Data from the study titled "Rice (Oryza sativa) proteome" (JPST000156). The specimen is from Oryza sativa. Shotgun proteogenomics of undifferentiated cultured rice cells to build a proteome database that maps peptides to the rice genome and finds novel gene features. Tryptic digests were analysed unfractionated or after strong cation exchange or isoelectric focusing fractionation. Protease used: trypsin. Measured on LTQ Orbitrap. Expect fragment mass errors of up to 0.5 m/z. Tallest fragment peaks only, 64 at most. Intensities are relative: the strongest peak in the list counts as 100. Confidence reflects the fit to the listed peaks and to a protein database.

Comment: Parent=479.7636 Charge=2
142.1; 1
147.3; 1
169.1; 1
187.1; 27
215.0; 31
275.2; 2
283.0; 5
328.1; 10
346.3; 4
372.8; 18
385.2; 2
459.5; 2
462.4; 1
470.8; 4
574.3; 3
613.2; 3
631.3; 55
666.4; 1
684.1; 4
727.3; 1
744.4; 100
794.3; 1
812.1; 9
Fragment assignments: 275.2 y2; 346.3 y3; 459.5 y4; 574.3 y5; 631.3 y6; 744.4 y7; 372.8 y7++; 215.0 b2; 328.1 b3; 385.2 b4; 684.1 b7; 812.1 b8; 666.4 b7-H2O; 187.1 a2; 470.8 parent-H2O++
Likeliest peptide: DVLGDIAQK
Estimated probability: 0.99
Mods: none | Formula: C41H71N11O15 | Precursor neutral mass: 957.513 Da | Order not shown by the fragments: D1-V2